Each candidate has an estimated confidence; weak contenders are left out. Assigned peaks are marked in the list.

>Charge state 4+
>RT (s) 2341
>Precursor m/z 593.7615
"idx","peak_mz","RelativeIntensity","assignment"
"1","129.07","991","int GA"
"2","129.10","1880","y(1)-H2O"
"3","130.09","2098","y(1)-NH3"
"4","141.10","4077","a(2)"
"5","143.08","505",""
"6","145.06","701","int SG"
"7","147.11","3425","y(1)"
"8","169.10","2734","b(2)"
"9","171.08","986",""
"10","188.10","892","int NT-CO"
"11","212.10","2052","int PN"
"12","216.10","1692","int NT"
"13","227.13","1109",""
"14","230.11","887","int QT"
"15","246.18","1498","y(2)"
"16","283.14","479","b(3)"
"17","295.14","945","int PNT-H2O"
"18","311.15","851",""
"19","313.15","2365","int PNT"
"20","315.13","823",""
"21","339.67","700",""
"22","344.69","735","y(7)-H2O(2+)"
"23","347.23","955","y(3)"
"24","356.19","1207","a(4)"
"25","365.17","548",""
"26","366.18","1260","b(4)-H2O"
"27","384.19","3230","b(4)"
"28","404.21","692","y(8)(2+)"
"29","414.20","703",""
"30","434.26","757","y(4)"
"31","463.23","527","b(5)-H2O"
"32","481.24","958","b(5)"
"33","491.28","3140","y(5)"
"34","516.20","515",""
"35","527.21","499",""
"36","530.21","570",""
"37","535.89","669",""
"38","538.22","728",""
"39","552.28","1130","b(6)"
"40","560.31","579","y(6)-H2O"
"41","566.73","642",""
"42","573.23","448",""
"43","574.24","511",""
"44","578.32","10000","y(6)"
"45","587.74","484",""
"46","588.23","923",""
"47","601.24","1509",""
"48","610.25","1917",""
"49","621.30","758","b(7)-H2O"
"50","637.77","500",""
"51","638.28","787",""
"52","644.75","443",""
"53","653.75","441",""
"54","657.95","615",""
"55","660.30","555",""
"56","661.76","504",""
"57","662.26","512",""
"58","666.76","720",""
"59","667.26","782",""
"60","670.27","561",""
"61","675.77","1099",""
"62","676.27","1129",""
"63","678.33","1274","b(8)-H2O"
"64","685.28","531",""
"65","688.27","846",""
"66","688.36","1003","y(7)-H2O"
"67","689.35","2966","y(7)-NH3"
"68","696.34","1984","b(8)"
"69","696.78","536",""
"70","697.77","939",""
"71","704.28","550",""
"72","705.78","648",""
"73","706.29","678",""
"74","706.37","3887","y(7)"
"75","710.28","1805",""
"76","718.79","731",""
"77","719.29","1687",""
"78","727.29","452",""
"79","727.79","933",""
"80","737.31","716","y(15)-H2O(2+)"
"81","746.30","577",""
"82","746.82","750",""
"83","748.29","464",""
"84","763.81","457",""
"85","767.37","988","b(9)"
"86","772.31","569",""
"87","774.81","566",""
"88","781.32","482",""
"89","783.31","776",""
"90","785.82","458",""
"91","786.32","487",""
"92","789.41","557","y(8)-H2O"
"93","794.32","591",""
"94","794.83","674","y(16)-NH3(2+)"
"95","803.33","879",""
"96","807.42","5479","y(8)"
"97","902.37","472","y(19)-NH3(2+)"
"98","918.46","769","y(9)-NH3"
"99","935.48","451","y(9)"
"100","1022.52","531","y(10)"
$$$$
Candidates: {"APNTPASGANGDGSMSQTQSGSTVK + a sodium ion in place of a proton (+21.982 Da) (site open)": 0.90}
Species: Achromobacter lyticus
Observed mass: 2371.017 Da

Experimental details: The analysed material came from Arabidopsis thaliana. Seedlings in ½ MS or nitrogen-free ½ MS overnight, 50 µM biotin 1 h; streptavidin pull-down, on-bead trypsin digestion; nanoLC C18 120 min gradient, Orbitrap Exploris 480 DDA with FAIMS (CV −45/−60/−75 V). The proteins underwent trypsin digestion. Run on Orbitrap Exploris 480, fragmented with HCD.